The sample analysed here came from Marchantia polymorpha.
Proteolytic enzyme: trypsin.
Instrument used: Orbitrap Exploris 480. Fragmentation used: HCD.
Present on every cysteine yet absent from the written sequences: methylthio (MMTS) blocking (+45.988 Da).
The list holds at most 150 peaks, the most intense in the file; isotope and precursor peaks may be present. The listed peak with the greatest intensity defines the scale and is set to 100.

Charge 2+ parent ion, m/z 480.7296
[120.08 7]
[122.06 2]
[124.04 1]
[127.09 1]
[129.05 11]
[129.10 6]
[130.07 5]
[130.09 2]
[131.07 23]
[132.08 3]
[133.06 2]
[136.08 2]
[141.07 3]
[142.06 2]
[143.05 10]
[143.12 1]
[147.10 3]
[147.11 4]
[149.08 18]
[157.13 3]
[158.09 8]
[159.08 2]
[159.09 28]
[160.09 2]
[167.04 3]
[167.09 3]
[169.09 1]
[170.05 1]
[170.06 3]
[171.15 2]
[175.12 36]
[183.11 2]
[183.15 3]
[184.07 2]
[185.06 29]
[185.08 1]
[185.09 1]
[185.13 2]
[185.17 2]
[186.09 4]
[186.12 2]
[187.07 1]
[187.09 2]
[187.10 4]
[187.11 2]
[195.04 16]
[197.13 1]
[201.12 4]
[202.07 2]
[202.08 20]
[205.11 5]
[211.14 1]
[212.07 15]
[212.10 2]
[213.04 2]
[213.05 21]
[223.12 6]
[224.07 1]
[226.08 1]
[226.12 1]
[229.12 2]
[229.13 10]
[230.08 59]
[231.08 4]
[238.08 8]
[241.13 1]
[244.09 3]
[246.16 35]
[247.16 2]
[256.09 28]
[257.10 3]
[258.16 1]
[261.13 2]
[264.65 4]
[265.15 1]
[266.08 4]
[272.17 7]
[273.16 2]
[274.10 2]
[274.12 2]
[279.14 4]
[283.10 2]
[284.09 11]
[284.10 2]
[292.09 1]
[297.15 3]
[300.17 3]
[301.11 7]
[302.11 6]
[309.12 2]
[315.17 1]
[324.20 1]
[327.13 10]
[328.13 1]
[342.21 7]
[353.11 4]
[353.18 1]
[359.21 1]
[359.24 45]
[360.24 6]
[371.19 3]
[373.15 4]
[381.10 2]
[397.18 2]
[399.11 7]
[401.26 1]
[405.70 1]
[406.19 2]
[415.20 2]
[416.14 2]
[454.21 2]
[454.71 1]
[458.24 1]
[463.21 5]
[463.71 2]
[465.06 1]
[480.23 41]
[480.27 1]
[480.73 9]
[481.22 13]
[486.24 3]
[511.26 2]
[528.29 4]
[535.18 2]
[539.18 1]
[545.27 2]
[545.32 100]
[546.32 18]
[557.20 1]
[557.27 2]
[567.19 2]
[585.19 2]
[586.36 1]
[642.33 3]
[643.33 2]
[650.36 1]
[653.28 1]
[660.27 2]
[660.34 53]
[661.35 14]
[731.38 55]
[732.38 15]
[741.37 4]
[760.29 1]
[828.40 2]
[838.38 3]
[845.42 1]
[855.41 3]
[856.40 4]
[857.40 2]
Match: DNADWLAR (near certain)
Modified residues: none | Molecular formula: C41H61N13O14 | Monoisotopic mass: 959.4461 Da | Backbone bonds with an ion: 7 of 7 | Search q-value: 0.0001 | Source protein: CRM domain-containing protein (AXG93_2752s1530, A0A176VTK8) | Position in protein: 365-372 | Taxon: Marchantia polymorpha | Observed mass: 959.445 Da
Identified fragments: 175.12 y1, 246.16 y2, 359.24 y3, 545.32 y4, 273.16 y4++, 660.34 y5, 731.38 y6, 845.42 y7, 230.08 b2, 301.11 b3, 416.14 b4, 158.09 y1-NH3, 229.13 y2-NH3, 342.21 y3-NH3, 528.29 y4-NH3, 264.65 y4-NH3++, 642.33 y5-H2O, 828.40 y7-NH3, 212.07 b2-H2O, 213.05 b2-NH3, 283.10 b3-H2O, 284.09 b3-NH3, 399.11 b4-NH3, 585.19 b5-NH3, 202.08 a2, 480.73 p++, 157.13 int(LA-CO), 159.08 int(AD-CO), 185.13 int(LA), 186.09 int(NA), 187.07 int(AD), 272.17 int(WL-CO), 274.12 int(DW-CO), 300.17 int(WL), 302.11 int(DW), 373.15 int(ADW), 415.20 int(DWL), 486.24 int(ADWL), 159.09 immonium W, 160.09 immonium W 13C, 231.08 b2 13C, 247.16 y2 13C, 265.15 y4-NH3++ 13C, 360.24 y3 13C, 546.32 y4 13C, 661.35 y5 13C, 732.38 y6 13C